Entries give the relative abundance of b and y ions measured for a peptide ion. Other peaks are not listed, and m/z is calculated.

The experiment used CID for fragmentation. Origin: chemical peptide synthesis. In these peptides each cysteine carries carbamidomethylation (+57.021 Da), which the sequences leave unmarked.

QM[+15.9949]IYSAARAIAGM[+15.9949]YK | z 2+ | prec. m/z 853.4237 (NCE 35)
276.101, 1 b2
310.176, 2 y2
389.185, 1 b3
457.212, 4 y3
463.250, 1 y8^2+
469.232, 1 b8^2+
504.750, 1 b9^2+
514.233, 6 y4
534.287, 2 y10^2+
552.249, 2 b4
561.292, 1 b10^2+
585.270, 11 y5
596.811, 1 b11^2+
625.322, 5 b12^2+
639.281, 2 b5
659.335, 3 y12^2+
698.354, 5 y6
698.839, 5 b13^2+
710.318, 18 b6
715.877, 3 y13^2+
769.391, 5 y7
781.355, 18 b7
789.394, 100 y14^2+
925.492, 4 y8
937.456, 1 b8
996.530, 2 y9
1008.493, 2 b9
1067.567, 3 y10
1121.577, 11 b10
1154.599, 6 y11
1192.614, 8 b11
1249.636, 6 b12
1317.662, 3 y12
1396.671, 2 b13
1430.746, 2 y13
1559.734, 2 b14
1577.781, 1 y14

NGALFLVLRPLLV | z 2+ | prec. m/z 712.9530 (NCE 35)
231.170, 6 y2
243.109, 12 b3
344.254, 7 y3
356.193, 6 b4
405.284, 5 y7^2+
441.307, 100 y4
503.261, 8 b5
535.360, 6 y9^2+
541.329, 9 b10^2+
597.408, 80 y5
616.345, 4 b6
627.421, 24 y11^2+
655.932, 15 y12^2+
809.561, 15 y7
828.498, 11 b8
922.645, 16 y8
984.599, 91 b9
1069.713, 15 y9
1081.652, 3 b10
1182.797, 6 y10
1194.736, 11 b11
1307.820, 1 b12
1310.856, 2 y12

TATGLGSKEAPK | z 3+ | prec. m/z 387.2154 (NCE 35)
147.113, 1 y1
173.092, 9 b2
244.166, 1 y2
274.140, 1 b3
286.674, 1 y5^2+
315.203, 1 y3
330.190, 1 y6^2+
331.161, 1 b4
358.701, 1 y7^2+
415.243, 1 y8^2+
423.222, 1 b9^2+
443.753, 5 y9^2+
458.740, 1 b10^2+
494.277, 100 y10^2+
501.267, 1 b6
507.267, 1 b11^2+
529.796, 8 y11^2+
572.340, 1 y5
588.299, 1 b7
659.372, 1 y6
716.394, 1 y7
829.478, 1 y8
845.436, 1 b9
916.473, 1 b10

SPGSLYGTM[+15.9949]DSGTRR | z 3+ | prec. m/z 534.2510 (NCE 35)
166.114, 1 y2^2+
175.119, 1 y1
185.092, 5 b2
242.114, 3 b3
245.148, 1 y4^2+
288.664, 10 y5^2+
329.146, 3 b4
331.220, 1 y2
346.178, 1 y6^2+
419.695, 1 y7^2+
432.268, 1 y3
442.230, 7 b5
470.219, 1 y8^2+
489.289, 1 y4
498.730, 22 y9^2+
576.321, 3 y5
580.262, 59 y10^2+
605.293, 7 b6
636.804, 31 y11^2+
662.314, 1 b7
680.320, 27 y12^2+
691.348, 2 y6
708.830, 100 y13^2+
713.817, 2 b14^2+
757.357, 5 y14^2+
763.362, 1 b8
838.384, 1 y7
910.398, 1 b9
939.431, 1 y8
1025.424, 2 b10
1159.516, 1 y10

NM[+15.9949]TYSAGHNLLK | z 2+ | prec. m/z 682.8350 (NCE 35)
260.197, 15 y2
262.086, 37 b2
341.206, 7 y6^2+
363.133, 18 b3
373.281, 10 y3
420.240, 4 y8^2+
487.324, 33 y4
526.197, 13 b4
552.296, 47 y10^2+
553.240, 29 b10^2+
609.782, 21 b11^2+
613.229, 15 b5
624.383, 37 y5
625.814, 37 y11^2+
741.287, 5 b7
752.441, 43 y7
839.473, 99 y8
878.346, 25 b8
992.389, 12 b9
1002.537, 68 y9
1103.584, 100 y10
1105.473, 33 b10
1218.557, 47 b11
1250.620, 2 y11

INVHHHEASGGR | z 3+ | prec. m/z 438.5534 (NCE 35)
188.601, 1 y4^2+
224.119, 4 y5^2+
228.134, 29 b2
232.140, 5 y2
289.162, 13 y3
301.164, 3 b5^2+
327.203, 11 b3
357.170, 38 y7^2+
369.693, 31 b6^2+
376.194, 14 y4
425.699, 67 y8^2+
447.231, 47 y5
464.262, 10 b4
469.733, 16 b8^2+
494.229, 99 y9^2+
513.249, 15 b9^2+
541.760, 12 b10^2+
543.763, 100 y10^2+
570.271, 10 b11^2+
576.274, 15 y6
600.784, 83 y11^2+
601.320, 83 b5
713.333, 9 y7
738.379, 4 b6
850.391, 6 y8

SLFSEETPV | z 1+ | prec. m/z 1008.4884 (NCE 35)
316.187, 1 y3
348.192, 1 b3
435.224, 1 b4
445.229, 1 y4
564.266, 3 b5
574.272, 1 y5
661.304, 2 y6
693.309, 9 b6
794.357, 100 b7
808.372, 2 y7
891.409, 4 b8
921.456, 1 y8

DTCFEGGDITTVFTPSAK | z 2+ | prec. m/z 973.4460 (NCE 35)
305.182, 3 y3
377.113, 6 b3
402.235, 54 y4
476.261, 1 y9^2+
503.282, 52 y5
524.181, 4 b4
590.316, 1 y11^2+
647.338, 1 y13^2+
650.351, 100 y6
653.224, 11 b5
710.245, 7 b6
749.419, 37 y7
767.266, 7 b7
785.393, 3 y15^2+
850.467, 36 y8
865.409, 16 y16^2+
882.293, 13 b8
915.933, 3 y17^2+
951.515, 71 y9
995.378, 25 b9
1064.599, 22 y10
1096.425, 18 b10
1179.626, 25 y11
1197.473, 14 b11
1236.647, 20 y12
1293.668, 58 y13
1296.541, 42 b12
1422.711, 25 y14
1443.610, 41 b13
1544.657, 39 b14
1569.780, 9 y15
1641.710, 1 b15
1728.742, 1 b16
1729.810, 1 y16
1799.779, 2 b17

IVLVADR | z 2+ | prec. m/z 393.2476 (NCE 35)
175.119, 1 y1
213.160, 40 b2
287.171, 3 y5^2+
290.146, 1 y2
326.244, 11 b3
336.706, 1 y6^2+
361.183, 11 y3
425.312, 6 b4
460.251, 16 y4
496.349, 1 b5
573.336, 100 y5
611.376, 1 b6
672.404, 2 y6

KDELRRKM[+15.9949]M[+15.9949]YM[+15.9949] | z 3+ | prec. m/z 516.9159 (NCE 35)
166.053, 7 y1
244.129, 4 b2
321.682, 1 b5^2+
329.117, 4 y2
373.172, 4 b3
376.145, 1 y5^2+
399.733, 4 b6^2+
454.195, 4 y6^2+
463.780, 11 b7^2+
476.152, 7 y3
486.256, 6 b4
537.298, 2 b8^2+
588.788, 27 y8^2+
610.816, 4 b9^2+
623.187, 1 y4
642.357, 2 b5
653.309, 39 y9^2+
692.347, 34 b10^2+
710.823, 100 y10^2+
751.282, 1 y5
798.458, 1 b6

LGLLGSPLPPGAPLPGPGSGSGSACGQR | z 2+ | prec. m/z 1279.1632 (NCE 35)
360.199, 1 y3
397.281, 1 b4
454.302, 1 b5
520.230, 3 y4
541.334, 1 b6
591.267, 4 y5
637.781, 1 y14^2+
638.387, 5 b7
678.299, 3 y6
694.323, 1 y15^2+
735.320, 6 y7
742.849, 1 y16^2+
751.471, 20 b8
778.368, 1 y17^2+
806.878, 1 y18^2+
822.352, 4 y8
848.524, 3 b9
855.405, 2 y19^2+
879.374, 8 y9
903.931, 100 y20^2+
945.577, 1 b10
960.473, 2 y21^2+
966.406, 3 y10
1002.598, 5 b11
1009.000, 30 y22^2+
1023.427, 2 y11
1052.516, 14 y23^2+
1073.635, 39 b12
1081.026, 22 y24^2+
1120.480, 16 y12
1137.568, 8 y25^2+
1170.688, 3 b13
1177.501, 4 y13
1194.110, 4 y26^2+
1222.621, 3 y27^2+
1274.554, 2 y14
1283.772, 3 b14
1380.825, 1 b15
1387.638, 2 y15
1437.846, 6 b16
1484.691, 65 y16
1534.899, 1 b17
1555.728, 7 y17
1591.921, 1 b18
1612.750, 9 y18
1678.953, 4 b19
1709.802, 11 y19
1735.974, 2 b20
1806.855, 94 y20
1823.006, 2 b21
1880.028, 1 b22
1919.939, 1 y21
1967.060, 1 b23

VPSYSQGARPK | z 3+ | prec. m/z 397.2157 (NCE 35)
147.113, 1 y1
197.128, 11 b2
236.156, 1 y4^2+
244.166, 1 y2
264.666, 2 y5^2+
284.160, 1 b3
328.696, 1 y6^2+
372.212, 3 y7^2+
400.267, 1 y3
447.224, 1 b4
453.743, 5 y8^2+
471.304, 1 y4
473.741, 1 b9^2+
497.259, 50 y9^2+
522.267, 1 b10^2+
528.325, 6 y5
534.256, 1 b5
545.786, 100 y10^2+
656.384, 1 y6
662.314, 1 b6
719.336, 1 b7
743.416, 1 y7
906.479, 1 y8
993.511, 1 y9

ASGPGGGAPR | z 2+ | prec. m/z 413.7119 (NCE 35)
159.076, 4 b2
175.119, 16 y1
216.098, 1 b3
229.130, 2 y5^2+
272.172, 58 y2
306.167, 22 y7^2+
313.151, 14 b4
334.677, 78 y8^2+
343.209, 4 y3
370.172, 31 b5
378.193, 27 y9^2+
400.230, 100 y4
427.194, 32 b6
457.252, 11 y5
484.215, 6 b7
514.273, 10 y6
555.252, 34 b8
611.326, 10 y7
652.305, 3 b9
668.347, 9 y8
755.379, 1 y9

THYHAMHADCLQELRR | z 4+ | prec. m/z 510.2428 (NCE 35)
166.114, 3 y2^2+
175.119, 8 y1
180.417, 1 b4^3+
201.592, 1 b3^2+
204.096, 2 b5^3+
222.656, 20 y3^2+
239.114, 49 b2
270.122, 6 b4^2+
272.168, 1 y6^3+
287.177, 2 y4^2+
293.462, 1 b7^3+
305.640, 9 b5^2+
317.141, 1 b8^3+
325.512, 3 y7^3+
331.220, 2 y2
351.206, 2 y5^2+
355.484, 4 b9^3+
371.160, 7 b6^2+
387.533, 2 y9^3+
402.177, 20 b3
407.748, 3 y6^2+
408.827, 5 b10^3+
433.219, 92 y10^3+
439.690, 21 b7^2+
444.304, 8 y3
446.522, 6 b11^3+
475.208, 18 b8^2+
476.899, 24 y11^3+
487.764, 36 y7^2+
489.208, 17 b12^3+
532.722, 11 b9^2+
539.236, 9 b4
545.277, 33 y8^2+
546.265, 51 y13^3+
573.347, 4 y4
580.796, 93 y9^2+
610.273, 21 b5
612.737, 8 b10^2+
621.951, 16 b15^3+
646.305, 14 y15^3+
649.325, 85 y10^2+
669.279, 6 b11^2+
701.405, 12 y5
714.845, 34 y11^2+
733.309, 5 b12^2+
741.314, 22 b6
750.364, 100 y12^2+
797.830, 18 b13^2+
818.893, 3 y13^2+
854.372, 4 b14^2+
878.373, 1 b7
900.425, 1 y14^2+
949.410, 1 b8
974.520, 1 y7
1064.437, 1 b9
1337.551, 1 b11